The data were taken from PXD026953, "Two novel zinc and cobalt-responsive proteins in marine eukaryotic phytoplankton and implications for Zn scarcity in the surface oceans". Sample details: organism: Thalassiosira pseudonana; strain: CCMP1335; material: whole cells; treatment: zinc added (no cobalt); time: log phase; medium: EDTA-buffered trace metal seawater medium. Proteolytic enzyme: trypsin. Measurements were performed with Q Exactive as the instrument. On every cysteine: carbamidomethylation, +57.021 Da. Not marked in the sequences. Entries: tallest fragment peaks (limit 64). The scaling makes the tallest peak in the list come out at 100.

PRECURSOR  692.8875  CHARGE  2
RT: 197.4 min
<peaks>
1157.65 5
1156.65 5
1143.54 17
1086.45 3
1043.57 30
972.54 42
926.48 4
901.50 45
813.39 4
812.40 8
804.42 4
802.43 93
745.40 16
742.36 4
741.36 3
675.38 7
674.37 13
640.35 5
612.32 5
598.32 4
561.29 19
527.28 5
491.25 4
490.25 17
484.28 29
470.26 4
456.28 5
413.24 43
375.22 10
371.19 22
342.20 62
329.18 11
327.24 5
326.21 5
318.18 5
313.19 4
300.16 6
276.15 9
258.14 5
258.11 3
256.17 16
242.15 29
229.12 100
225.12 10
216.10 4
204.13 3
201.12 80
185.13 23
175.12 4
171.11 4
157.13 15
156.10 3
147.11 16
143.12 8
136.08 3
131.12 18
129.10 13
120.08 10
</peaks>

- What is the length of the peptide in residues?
  It contains 14 residues.

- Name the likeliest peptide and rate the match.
  DILAAVGALADVEK (99%)

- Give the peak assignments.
  229.12 b2; 802.43 y8; 201.12 a2; 342.20 b3; 901.50 y9; 413.24 b4; 972.54 y10; 1043.57 y11; 484.28 b5; 242.15 int AAV; 185.13 int LA; 371.19 int ALAD; 561.29 y5; 490.25 y4; 745.40 y7; 256.17 int LAA; 147.11 y1; 157.13 int LA-CO; 129.10 y1-H2O; 674.37 y6; 375.22 y3; 276.15 y2; 143.12 int AV-CO; 300.16 int LAD; 456.28 a5; 1157.65 y12 isotope; 258.14 y2-H2O; 1156.65 y12; 313.19 int GALA; 171.11 int AV

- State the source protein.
  RL4e, ribosomal protein 4e 60S large ribosomal subunit (RL4e, B8C239, Thalassiosira pseudonana), residues 167 to 180; it is shared, with other genes numbering 1.

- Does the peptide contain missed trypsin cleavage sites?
  None present.

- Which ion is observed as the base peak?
  Peak at m/z 229.12, assigned b2: the first 2 residues (DI), charge 1+.